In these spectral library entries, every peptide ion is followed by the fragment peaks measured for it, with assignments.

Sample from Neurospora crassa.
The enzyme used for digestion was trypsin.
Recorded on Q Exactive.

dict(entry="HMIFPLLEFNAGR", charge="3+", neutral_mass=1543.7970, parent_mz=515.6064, peaks={102.055: (12, "imm E"), 104.053: (10, "imm M"), 110.072: (41, "imm H"), 115.087: 6, 116.071: 8, 120.081: (100, "imm F"), 129.102: 22, 130.065: 6, 136.076: 11, 143.118: 6, 147.113: 6, 157.133: 7, 158.092: (14, "y1-NH3"), 159.091: 13, 166.086: 9, 171.112: 9, 175.119: (33, "y1"), 183.149: 8, 184.074: 14, 185.128: 6, 186.088: (6, "int(NA)"), 187.108: 15, 193.108: 14, 197.128: 9, 201.123: 5, 215.138: (17, "int(LE-CO)"), 217.136: (7, "int(MI-CO)"), 231.114: 11, 232.140: (18, "y2"), 243.133: (13, "int(LE)"), 245.130: (6, "int(MI)"), 249.122: (7, "int(EF-CO)"), 259.107: (5, "int(EF-H2O)"), 262.118: (8, "int(FN)"), 269.106: (34, "b2"), 277.117: (8, "int(EF)"), 286.151: (9, "y3-NH3"), 303.177: (12, "y3"), 313.659: (5, "b5++"), 364.180: (24, "b3-H2O"), 373.150: 8, 382.190: (36, "b3"), 400.192: (14, "y4-NH3"), 417.220: (26, "y4"), 450.247: 15, 501.263: (11, "a4"), 529.258: (81, "b4"), 531.257: 7, 531.326: 5, 563.311: 5, 564.288: (51, "y5"), 592.323: 6, 620.345: 6, 626.306: (6, "b5"), 632.370: 6, 675.318: (9, "y6-H2O"), 676.309: (5, "y6-NH3"), 693.331: (53, "y6"), 711.395: (10, "a6"), 735.378: 5, 739.394: (26, "b6"), 751.429: 5, 806.412: (28, "y7"), 864.508: 5})
Estimated confidence: 0.99

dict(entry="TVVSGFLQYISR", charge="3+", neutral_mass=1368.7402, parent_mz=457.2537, peaks={101.071: (33, "imm Q"), 110.071: 95, 116.071: 11, 120.081: (90, "imm F"), 129.102: 29, 130.065: 11, 130.086: 10, 136.076: (53, "imm Y"), 138.066: 10, 143.117: 14, 147.112: 14, 158.092: (20, "y1-NH3"), 159.091: 10, 159.113: (12, "int(VS-CO)"), 171.112: 5, 173.128: (100, "a2"), 175.119: (79, "y1"), 183.113: (9, "b2-H2O"), 184.073: 62, 185.165: 16, 187.108: (10, "int(VS)"), 187.144: 9, 197.128: 9, 201.123: (52, "b2"), 212.118: 13, 213.086: 11, 215.139: 10, 226.118: 13, 227.103: 10, 228.134: 10, 242.149: (11, "int(LQ)"), 245.126: (24, "y2-NH3"), 249.159: 10, 257.139: 73, 262.150: (34, "y2"), 264.135: (5, "int(QY-CO)"), 285.134: 43, 292.129: (22, "int(QY)"), 303.169: 10, 311.170: 9, 324.676: (16, "y5-H2O++"), 327.166: 12, 339.166: 5, 340.186: 15, 363.200: 5, 375.164: 9, 375.235: (43, "y3"), 387.201: 5, 401.287: 9, 405.212: (12, "int(LQY)"), 474.263: 18, 492.243: (6, "int(QYIS)"), 538.297: (81, "y4"), 573.337: 21, 614.395: 9, 627.382: 87, 649.327: (23, "y5-NH3"), 666.356: (38, "y5"), 672.402: 10, 699.338: 9, 774.445: 13, 775.445: 13, 779.448: (16, "y6"), 1070.554: (12, "y9")})
Estimated confidence: 0.99

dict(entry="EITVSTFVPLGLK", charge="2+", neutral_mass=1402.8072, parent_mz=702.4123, peaks={101.071: 6, 102.055: (8, "a1"), 110.071: 13, 120.081: (39, "imm F"), 129.066: 10, 129.102: (16, "y1-H2O"), 130.086: (7, "y1-NH3"), 136.076: 11, 147.113: (12, "y1"), 158.092: 6, 159.092: 9, 169.133: (9, "int(VP-CO)"), 171.092: 5, 173.128: (34, "int(TV-CO)"), 175.119: 20, 183.149: (10, "int(PL-CO)"), 184.073: 7, 185.128: 10, 197.128: (24, "int(VP)"), 199.180: 6, 200.103: 9, 201.123: (16, "int(TV)"), 205.097: 19, 211.144: (11, "int(PL)"), 215.139: (69, "a2"), 225.123: (16, "b2-H2O"), 226.118: 5, 231.113: 6, 243.133: (22, "b2"), 268.165: (25, "int(PLG)"), 276.133: 23, 288.203: 6, 302.150: 7, 308.160: 24, 313.186: 5, 317.218: (18, "y3"), 318.145: (11, "int(STF-H2O)"), 319.178: 5, 326.171: (41, "b3-H2O"), 336.155: (7, "int(STF)"), 344.188: 11, 347.171: 11, 353.255: 13, 360.198: 37, 367.234: (5, "int(VPLG)"), 379.235: 8, 381.250: (15, "int(PLGL)"), 384.226: 6, 407.229: 7, 415.236: 10, 425.239: (7, "b4-H2O"), 475.226: 6, 494.285: 7, 527.355: (100, "y5"), 588.309: 6, 626.424: (11, "y6"), 758.415: 29, 773.492: (8, "y7"), 871.498: 18, 874.540: (9, "y8"), 890.508: 9, 942.534: 21, 961.571: (26, "y9"), 1055.623: 7})
Estimated confidence: 0.99

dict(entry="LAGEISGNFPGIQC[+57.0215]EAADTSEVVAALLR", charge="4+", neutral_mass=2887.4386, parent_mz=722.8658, peaks={101.071: (15, "imm Q"), 102.055: (21, "imm E"), 104.053: 8, 110.072: 13, 120.081: (72, "imm F"), 129.102: 17, 133.043: (10, "imm C(cam)"), 136.076: 19, 143.118: (11, "int(GI-CO)"), 155.081: (13, "int(PG)"), 157.133: (14, "a2"), 169.133: 8, 171.076: 8, 171.113: (10, "int(GI)"), 171.149: 8, 173.128: (8, "int(IS-CO)"), 175.119: (42, "y1"), 184.073: 64, 185.129: (17, "b2"), 187.071: (12, "int(GE)"), 187.107: 11, 197.129: 8, 199.071: (15, "int(DT-H2O)"), 199.180: (12, "int(LL-CO)"), 201.123: (16, "int(IS)"), 211.144: 9, 215.139: (8, "int(EI-CO)"), 217.081: (15, "int(DT)"), 217.135: (9, "int(FP-CO)"), 227.175: (8, "int(LL)"), 233.165: 8, 240.172: 9, 242.150: (17, "b3"), 243.133: (9, "int(EI)"), 245.130: (9, "int(FP)"), 258.107: (10, "int(AGE)"), 268.166: (10, "int(PGI)"), 271.176: (10, "y2-NH3"), 272.069: (11, "int(C[+57.0215]E-H2O)"), 288.203: (15, "y2"), 290.080: (15, "int(C[+57.0215]E)"), 300.155: (8, "int(GEI)"), 361.117: (15, "int(C[+57.0215]EA)"), 371.192: (22, "b4"), 396.225: (16, "int(PGIQ)"), 401.112: 8, 401.287: (19, "y3"), 472.146: 8, 472.324: (55, "y4"), 543.361: (100, "y5"), 642.430: (83, "y6"), 685.295: (8, "int(PGIQC[+57.0215]E)"), 725.345: (9, "b8-NH3"), 741.498: (39, "y7"), 742.367: (11, "b8"), 870.546: (17, "y8"), 872.404: 9, 889.438: (19, "b9"), 942.390: 8, 957.579: (15, "y9"), 1043.514: (9, "b11"), 1058.621: (11, "y10"), 1173.642: (10, "y11"), 1244.685: (7, "y12")})
Estimated confidence: 0.99

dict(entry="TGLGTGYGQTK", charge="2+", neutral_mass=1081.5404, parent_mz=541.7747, peaks={101.071: (11, "imm Q"), 102.056: 21, 110.071: 42, 115.086: 5, 120.081: 29, 129.066: 10, 129.102: (100, "y1-H2O"), 130.086: (13, "y1-NH3"), 131.081: (30, "a2"), 136.061: 5, 136.076: (43, "imm Y"), 141.066: (10, "b2-H2O"), 143.118: (27, "int(GL-CO)"), 147.113: (26, "y1"), 158.093: (11, "int(GQ-CO)"), 159.076: (64, "b2"), 159.090: 6, 171.113: (17, "int(GL)"), 171.149: 25, 173.128: 13, 175.119: 30, 176.107: 10, 186.087: (6, "int(GQ)"), 187.071: 10, 193.097: (11, "int(GY-CO)"), 197.165: 6, 198.088: 11, 199.144: 24, 212.102: 5, 221.092: (10, "int(GY)"), 225.099: 5, 227.139: 11, 230.149: (11, "y2-H2O"), 233.094: 5, 248.160: (55, "y2"), 254.149: (11, "b3-H2O"), 262.150: 35, 272.160: (13, "b3"), 300.156: 10, 358.208: (14, "y3-H2O"), 359.191: (11, "y3-NH3"), 361.147: 5, 376.218: (10, "y3"), 397.196: (17, "y8-H2O++"), 420.209: 12, 433.241: (33, "y4"), 482.248: (5, "y10-H2O++"), 513.340: 18, 533.289: 13, 546.229: 12, 587.330: 10, 596.301: (14, "y5"), 653.325: (40, "y6"), 672.307: 16, 707.310: 11, 754.372: (29, "y7"), 785.398: 18, 793.384: (28, "y8-H2O"), 794.377: 12, 806.375: 14, 811.392: (77, "y8"), 884.450: 15, 924.477: (5, "y9"), 953.439: 5})
Estimated confidence: 0.99